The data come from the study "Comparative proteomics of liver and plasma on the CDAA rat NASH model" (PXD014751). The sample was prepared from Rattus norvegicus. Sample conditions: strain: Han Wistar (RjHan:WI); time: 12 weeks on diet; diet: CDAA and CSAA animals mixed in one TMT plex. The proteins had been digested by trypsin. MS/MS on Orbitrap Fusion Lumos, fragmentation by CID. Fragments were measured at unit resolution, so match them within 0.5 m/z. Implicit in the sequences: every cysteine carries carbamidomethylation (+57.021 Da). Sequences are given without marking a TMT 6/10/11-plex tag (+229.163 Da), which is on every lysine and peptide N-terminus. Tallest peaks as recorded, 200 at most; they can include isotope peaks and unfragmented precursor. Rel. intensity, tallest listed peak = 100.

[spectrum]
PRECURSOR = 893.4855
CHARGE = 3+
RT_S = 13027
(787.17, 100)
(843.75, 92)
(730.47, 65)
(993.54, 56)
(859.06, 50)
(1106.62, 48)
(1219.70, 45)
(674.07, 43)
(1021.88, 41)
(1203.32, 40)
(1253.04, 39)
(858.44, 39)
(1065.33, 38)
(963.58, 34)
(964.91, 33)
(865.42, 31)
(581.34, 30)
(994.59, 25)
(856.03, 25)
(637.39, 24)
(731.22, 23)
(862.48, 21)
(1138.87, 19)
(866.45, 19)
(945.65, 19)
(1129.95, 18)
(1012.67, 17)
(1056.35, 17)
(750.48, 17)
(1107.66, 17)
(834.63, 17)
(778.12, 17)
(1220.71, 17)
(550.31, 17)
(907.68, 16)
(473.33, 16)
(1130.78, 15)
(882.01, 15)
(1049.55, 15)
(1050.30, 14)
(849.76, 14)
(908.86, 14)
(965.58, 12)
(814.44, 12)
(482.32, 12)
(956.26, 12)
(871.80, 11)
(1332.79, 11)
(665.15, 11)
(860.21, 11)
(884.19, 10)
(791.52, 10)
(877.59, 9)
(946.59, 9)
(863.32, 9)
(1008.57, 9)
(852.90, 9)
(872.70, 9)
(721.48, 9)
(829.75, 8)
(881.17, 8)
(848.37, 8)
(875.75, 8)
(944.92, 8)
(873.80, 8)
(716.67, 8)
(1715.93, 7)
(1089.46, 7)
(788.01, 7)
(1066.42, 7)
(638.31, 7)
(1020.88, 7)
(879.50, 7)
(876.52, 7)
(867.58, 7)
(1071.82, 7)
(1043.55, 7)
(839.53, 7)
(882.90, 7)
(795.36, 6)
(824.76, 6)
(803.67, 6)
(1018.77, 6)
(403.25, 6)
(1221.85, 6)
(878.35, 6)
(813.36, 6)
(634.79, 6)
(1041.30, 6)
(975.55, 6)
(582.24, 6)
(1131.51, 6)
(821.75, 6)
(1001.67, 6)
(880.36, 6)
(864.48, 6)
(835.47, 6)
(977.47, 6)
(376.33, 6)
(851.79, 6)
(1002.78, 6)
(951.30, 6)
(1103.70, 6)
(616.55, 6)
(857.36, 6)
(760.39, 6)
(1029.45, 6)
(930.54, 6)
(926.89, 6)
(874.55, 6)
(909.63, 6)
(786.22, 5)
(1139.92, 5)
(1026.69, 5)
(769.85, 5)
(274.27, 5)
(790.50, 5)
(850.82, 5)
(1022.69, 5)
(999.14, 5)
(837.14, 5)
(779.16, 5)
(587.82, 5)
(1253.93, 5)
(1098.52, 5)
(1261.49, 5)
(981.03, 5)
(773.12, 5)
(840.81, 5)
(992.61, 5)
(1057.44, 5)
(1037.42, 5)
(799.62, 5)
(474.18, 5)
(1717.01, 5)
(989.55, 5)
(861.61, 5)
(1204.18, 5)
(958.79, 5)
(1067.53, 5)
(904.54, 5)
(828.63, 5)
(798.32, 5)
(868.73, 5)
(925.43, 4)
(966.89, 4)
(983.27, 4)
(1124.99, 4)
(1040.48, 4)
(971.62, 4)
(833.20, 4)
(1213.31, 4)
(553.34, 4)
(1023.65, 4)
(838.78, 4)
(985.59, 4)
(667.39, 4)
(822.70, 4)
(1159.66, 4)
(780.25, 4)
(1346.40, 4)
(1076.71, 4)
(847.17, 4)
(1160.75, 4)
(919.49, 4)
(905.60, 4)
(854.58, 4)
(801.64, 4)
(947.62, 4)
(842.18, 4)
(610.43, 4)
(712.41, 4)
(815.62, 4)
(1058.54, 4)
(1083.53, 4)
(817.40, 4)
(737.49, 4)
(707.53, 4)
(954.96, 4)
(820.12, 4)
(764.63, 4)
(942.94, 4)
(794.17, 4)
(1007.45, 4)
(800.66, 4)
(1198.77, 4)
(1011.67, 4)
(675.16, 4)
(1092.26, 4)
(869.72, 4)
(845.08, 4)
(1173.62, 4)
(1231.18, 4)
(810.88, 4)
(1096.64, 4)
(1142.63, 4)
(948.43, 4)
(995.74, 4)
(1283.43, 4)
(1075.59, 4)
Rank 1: DHVPLATPNGDILIQDLSFEVR
Confidence: very high
Modified residues: only the fixed ones
Chemical formula: C117[13C]4H193N30[15N]O37
Precursor error: +2.6 ppm
Backbone bonds with an ion: 16 of 21
Protein match: ATP-binding cassette sub-family D member 3 (Abcd3, P16970)
Protein positions: 443-464
Organism: Rattus norvegicus
Observed mass: 2677.435 Da
Stretches of unproven order: D1-H2, P4-L5, P8-D11
Peak labels: y(2) 274.27 | y(3) 403.25 | y(4) 550.31 | y(5) 637.39 | y(6) 750.48 | y(7) 865.42 | y(8) 993.54 | y(9) 1106.62 | y(10) 1219.70 | y(11) 1332.79 | y(15) 1715.93 | y(15)^2 858.44 | y(19)^2 1049.55 | b(2) 482.32 | b(3) 581.34 | b(5) 791.52 | b(6) 862.48 | b(7) 963.58 | b(11)^2 674.07 | b(12)^2 730.47 | b(13)^2 787.17 | b(14)^2 843.75 | b(15)^2 907.68 | b(16)^2 964.91 | b(17)^2 1021.88 | b(18)^2 1065.33 | b(19)^2 1138.87 | b(20)^2 1203.32 | b(21)^2 1253.04 | y(8)-H2O 975.55 | b(7)-H2O 945.65 | b(12)-H2O^2 721.48 | b(13)-H2O^2 778.12 | b(16)-H2O^2 956.26 | b(17)-H2O^2 1012.67 | a(3) 553.34 | b(14)-H2O^2 or a(6) 834.63 | b(3) 13C 582.24 | y(5) 13C 638.31 | b(6) 13C 863.32 | y(7) 13C 866.45 | b(7)-H2O 13C 946.59 | y(8) 13C 994.59 | y(9) 13C 1107.66 | y(10) 13C 1220.71 | y(15) 13C 1717.01